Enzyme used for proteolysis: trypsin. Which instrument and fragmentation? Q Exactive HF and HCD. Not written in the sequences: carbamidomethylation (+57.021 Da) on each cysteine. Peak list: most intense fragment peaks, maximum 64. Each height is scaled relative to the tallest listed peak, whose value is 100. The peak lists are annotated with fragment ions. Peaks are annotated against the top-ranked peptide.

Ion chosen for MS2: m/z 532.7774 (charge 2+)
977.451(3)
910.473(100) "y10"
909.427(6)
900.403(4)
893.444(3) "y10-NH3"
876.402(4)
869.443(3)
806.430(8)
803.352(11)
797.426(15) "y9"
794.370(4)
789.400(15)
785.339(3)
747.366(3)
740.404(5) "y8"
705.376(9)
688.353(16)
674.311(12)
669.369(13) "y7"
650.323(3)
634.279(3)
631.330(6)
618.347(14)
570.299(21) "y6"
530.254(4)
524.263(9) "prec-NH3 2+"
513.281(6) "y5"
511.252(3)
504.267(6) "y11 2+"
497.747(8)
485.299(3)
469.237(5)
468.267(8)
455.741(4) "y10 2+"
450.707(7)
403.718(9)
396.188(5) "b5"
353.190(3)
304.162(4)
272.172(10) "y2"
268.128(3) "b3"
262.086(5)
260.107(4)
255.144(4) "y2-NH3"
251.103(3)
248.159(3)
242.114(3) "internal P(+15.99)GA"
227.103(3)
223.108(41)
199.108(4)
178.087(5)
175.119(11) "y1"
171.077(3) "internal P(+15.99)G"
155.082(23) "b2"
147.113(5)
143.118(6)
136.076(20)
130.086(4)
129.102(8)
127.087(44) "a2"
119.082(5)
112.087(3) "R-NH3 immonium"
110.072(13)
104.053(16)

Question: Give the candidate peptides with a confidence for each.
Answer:
- GPP(+15.99)GAVGPSGPR (90%)